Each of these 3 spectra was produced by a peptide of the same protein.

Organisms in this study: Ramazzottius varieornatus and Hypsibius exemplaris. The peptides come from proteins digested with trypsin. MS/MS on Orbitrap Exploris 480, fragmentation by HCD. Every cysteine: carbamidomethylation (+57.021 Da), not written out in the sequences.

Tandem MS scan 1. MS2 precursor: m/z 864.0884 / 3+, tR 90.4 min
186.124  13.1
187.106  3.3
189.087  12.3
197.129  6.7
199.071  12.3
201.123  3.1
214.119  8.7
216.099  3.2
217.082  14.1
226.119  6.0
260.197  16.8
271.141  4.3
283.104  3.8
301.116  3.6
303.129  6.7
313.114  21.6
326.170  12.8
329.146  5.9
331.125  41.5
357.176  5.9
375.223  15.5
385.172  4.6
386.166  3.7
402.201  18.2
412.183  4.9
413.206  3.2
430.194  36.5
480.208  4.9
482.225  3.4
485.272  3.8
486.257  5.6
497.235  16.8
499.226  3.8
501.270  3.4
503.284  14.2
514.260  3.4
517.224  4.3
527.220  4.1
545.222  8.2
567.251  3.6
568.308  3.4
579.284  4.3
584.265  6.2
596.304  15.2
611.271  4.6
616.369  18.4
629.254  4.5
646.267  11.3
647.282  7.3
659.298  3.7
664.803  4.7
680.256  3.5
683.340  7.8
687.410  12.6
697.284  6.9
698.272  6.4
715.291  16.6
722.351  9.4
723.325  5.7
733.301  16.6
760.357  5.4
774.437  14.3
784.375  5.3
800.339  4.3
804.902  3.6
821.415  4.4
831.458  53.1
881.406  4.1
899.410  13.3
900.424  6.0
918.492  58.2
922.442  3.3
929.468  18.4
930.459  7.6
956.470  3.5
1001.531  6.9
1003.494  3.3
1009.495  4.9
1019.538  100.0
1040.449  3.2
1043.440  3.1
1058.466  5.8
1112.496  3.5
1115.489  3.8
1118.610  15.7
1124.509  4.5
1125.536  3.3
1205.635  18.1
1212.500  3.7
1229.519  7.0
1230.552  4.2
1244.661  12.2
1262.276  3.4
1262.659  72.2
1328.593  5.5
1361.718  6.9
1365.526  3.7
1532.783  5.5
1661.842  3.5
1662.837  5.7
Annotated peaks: int(NV-CO) at 186.124 | int(SV) at 187.106 | a2 at 189.087 | int(PV) at 197.129 | b2-H2O at 199.071 | int(VT) at 201.123 | int(NV) at 214.119 | int(TN) at 216.099 | b2 at 217.082 | y2 at 260.197 | int(GNV) at 271.141 | int(EGN-H2O) at 283.104 | int(EGN) at 301.116 | a3 at 303.129 | b3-H2O at 313.114 | int(PVE) at 326.170 | int(NVD) at 329.146 | b3 at 331.125 | int(LQD) at 357.176 | y3 at 375.223 | a4 at 402.201 | b4-H2O at 412.183 | int(SPVE) at 413.206 | b4 at 430.194 | y4-H2O at 485.272 | y4-NH3 at 486.257 | int(PVEGN) at 497.235 | y10-H2O++ at 501.270 | y4 at 503.284 | a5 at 517.224 | b5 at 545.222 | int(PVEGNV) at 596.304 | y5 at 616.369 | b6 at 646.267 | y6 at 687.410 | b7-H2O at 715.291 | b7 at 733.301 | y7 at 774.437 | y8 at 831.458 | y9 at 918.492 | y10-H2O at 1001.531 | y10 at 1019.538 | b10-H2O at 1040.449 | b10 at 1058.466 | b11 at 1115.489 | y11 at 1118.610 | y12 at 1205.635 | b12-NH3 at 1212.500 | b12 at 1229.519 | y13-H2O at 1244.661 | y13 at 1262.659 | b13 at 1328.593 | y14 at 1361.718 | y16 at 1532.783 | y17 at 1661.842 | y17 isotope at 1662.837
Candidate peptides:
  DTNVDTSPVEGNVGSVTSGSALQDLK (confidence 99%)

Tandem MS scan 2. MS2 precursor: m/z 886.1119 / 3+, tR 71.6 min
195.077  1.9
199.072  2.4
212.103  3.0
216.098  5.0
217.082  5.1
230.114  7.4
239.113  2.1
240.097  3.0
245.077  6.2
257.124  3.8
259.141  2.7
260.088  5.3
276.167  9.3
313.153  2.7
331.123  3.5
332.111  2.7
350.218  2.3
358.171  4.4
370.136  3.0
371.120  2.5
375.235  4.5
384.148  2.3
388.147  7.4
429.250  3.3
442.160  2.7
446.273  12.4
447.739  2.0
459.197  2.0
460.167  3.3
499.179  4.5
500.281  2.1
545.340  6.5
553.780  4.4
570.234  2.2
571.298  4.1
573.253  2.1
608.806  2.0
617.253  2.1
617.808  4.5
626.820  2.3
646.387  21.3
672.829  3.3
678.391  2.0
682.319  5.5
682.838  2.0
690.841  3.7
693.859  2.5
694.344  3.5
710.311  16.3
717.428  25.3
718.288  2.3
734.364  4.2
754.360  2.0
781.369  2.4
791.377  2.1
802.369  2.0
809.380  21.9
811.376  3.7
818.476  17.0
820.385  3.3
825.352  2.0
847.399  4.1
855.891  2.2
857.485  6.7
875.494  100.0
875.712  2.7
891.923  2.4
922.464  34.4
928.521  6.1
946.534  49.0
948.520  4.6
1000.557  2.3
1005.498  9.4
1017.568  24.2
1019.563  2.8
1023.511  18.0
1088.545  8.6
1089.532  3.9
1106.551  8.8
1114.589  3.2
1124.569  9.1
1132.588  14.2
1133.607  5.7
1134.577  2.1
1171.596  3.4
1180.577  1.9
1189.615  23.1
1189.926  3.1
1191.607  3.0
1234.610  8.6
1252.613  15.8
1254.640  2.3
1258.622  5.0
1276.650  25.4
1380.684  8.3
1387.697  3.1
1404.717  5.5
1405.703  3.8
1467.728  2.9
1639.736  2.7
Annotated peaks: int(TQ-H2O) at 212.103 | int(SQ) at 216.098 | a2 at 217.082 | int(TQ) at 230.114 | b2 at 245.077 | int(QQ) at 257.124 | y2-NH3 at 259.141 | int(SGD) at 260.088 | y2 at 276.167 | int(SGDA) at 331.123 | b3 at 332.111 | int(LHV) at 350.218 | int(TQQ) at 358.171 | y3 at 375.235 | int(QSGD) at 388.147 | y4-NH3 at 429.250 | b4-H2O at 442.160 | y4 at 446.273 | b4 at 460.167 | y11-H2O++ at 500.281 | y5 at 545.340 | b10-H2O++ at 553.780 | b5 at 573.253 | b11-H2O++ at 617.808 | b11++ at 626.820 | y6 at 646.387 | b12-NH3++ at 682.319 | b12++ at 690.841 | y15-H2O++ at 693.859 | y15-NH3++ at 694.344 | b6 at 710.311 | y7 at 717.428 | b13++ at 734.364 | b14-NH3++ at 754.360 | b7-H2O at 791.377 | b7 at 809.380 | b15-H2O++ at 811.376 | y8 at 818.476 | b15++ at 820.385 | b16-NH3++ at 847.399 | b16++ at 855.891 | y9-H2O at 857.485 | y9 at 875.494 | b8 at 922.464 | y10-H2O at 928.521 | y10 at 946.534 | y11-NH3 at 1000.557 | b9-H2O at 1005.498 | y11 at 1017.568 | b9 at 1023.511 | b10-H2O at 1106.551 | y12-H2O at 1114.589 | b10 at 1124.569 | y12 at 1132.588 | y13-H2O at 1171.596 | y13 at 1189.615 | b11-H2O at 1234.610 | b11 at 1252.613 | y14-H2O at 1258.622 | y14 at 1276.650 | b12 at 1380.684 | y15-NH3 at 1387.697 | y15 at 1404.717 | b13 at 1467.728 | b15 at 1639.736
Candidate peptides:
  DESQLHVLTTQQSGDAAGTATVAVTR (confidence 99%)

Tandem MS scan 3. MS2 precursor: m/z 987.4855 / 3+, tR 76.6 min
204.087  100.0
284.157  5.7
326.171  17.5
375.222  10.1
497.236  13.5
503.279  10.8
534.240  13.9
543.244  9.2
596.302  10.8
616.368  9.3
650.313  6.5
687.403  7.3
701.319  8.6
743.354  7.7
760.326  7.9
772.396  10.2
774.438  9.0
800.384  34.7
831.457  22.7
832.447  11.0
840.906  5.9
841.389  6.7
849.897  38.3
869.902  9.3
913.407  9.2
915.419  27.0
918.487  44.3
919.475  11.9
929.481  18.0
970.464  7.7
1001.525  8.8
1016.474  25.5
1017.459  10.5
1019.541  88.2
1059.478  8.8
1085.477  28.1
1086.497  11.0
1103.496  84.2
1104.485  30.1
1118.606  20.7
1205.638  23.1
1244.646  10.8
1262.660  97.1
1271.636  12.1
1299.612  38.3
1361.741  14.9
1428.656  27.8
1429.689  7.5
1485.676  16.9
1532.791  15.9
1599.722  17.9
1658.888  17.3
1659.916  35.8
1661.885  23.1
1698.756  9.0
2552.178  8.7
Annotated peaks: int(PVE) at 326.171 | y3 at 375.222 | int(PVEGN) at 497.236 | y4 at 503.279 | b10-H2O++ at 543.244 | int(PVEGNV) at 596.302 | y5 at 616.368 | b12++ at 650.313 | y6 at 687.403 | b6 at 701.319 | b14++ at 743.354 | a7 at 772.396 | y7 at 774.438 | b7 at 800.384 | y8 at 831.457 | b16-H2O++ at 840.906 | b16-NH3++ at 841.389 | b16++ at 849.897 | b17-NH3++ at 869.902 | b18-NH3++ at 913.407 | b8 at 915.419 | y9 at 918.487 | y19++ at 929.481 | y10-H2O at 1001.525 | b9 at 1016.474 | y10 at 1019.541 | b10-H2O at 1085.477 | b10 at 1103.496 | y11 at 1118.606 | y12 at 1205.638 | y13-H2O at 1244.646 | y13 at 1262.660 | b12 at 1299.612 | y14 at 1361.741 | b13 at 1428.656 | b14 at 1485.676 | y16 at 1532.791 | b15 at 1599.722
Candidate peptides:
  DVRDTNVDTSPVEGNVGSVTSGSALQDLK (confidence 99%)

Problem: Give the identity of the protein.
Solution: Uncharacterized protein (RvY_04858-1, A0A1D1UT19, Ramazzottius varieornatus).

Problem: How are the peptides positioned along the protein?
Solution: DVRDTNVDTSPVEGNVGSVTSGSALQDLK (233-261), DTNVDTSPVEGNVGSVTSGSALQDLK (236-261), DESQLHVLTTQQSGDAAGTATVAVTR (572-597).

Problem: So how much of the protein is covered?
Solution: 6% (55 of 953 residues).